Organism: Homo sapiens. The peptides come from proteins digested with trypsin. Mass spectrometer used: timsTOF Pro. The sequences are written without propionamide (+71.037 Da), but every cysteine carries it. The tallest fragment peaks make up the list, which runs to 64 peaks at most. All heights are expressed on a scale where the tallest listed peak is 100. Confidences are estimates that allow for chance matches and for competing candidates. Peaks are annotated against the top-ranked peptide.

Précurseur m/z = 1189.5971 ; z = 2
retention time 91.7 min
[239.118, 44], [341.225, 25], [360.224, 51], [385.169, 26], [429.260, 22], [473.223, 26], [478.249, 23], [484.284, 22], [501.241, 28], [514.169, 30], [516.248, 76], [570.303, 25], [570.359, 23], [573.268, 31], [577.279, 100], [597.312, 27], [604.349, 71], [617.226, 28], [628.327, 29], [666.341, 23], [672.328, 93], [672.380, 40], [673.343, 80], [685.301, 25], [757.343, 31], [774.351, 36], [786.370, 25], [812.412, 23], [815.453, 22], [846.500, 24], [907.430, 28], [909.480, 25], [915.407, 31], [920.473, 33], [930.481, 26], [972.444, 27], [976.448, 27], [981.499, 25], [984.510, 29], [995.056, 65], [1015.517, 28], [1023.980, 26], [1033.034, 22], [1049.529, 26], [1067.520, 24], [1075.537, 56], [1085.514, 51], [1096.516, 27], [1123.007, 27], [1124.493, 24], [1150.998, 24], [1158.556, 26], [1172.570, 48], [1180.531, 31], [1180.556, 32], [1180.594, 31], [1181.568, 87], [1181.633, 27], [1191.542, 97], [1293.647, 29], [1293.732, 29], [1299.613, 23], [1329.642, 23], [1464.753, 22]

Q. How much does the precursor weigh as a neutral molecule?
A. 2377.180 Da [(m/z − 1.00728) × 2].

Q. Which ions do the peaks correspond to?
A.
y4: 360.22
y6: 604.35
y8: 907.43
y11: 1180.56
y12: 1293.65
y19 2+: 981.50
y21 2+: 1075.54
b5: 516.25
b6: 573.27
b7: 672.33
b8: 786.37
b9: 915.41
b10: 972.44
b11: 1085.51
b11-H2O: 1067.52
b12-NH3: 1181.57
p-H2O 2+: 1180.59

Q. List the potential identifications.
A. EVGMVGVNEGLISSVECPFGGVK
Est. probability: 0.98
Runners-up: none in contention

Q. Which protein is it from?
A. Succinate-semialdehyde dehydrogenase, mitochondrial (ALDH5A1, P51649), residues 486 to 508.

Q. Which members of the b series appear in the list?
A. b5, b6, b7, b8, b9, b10 and b11.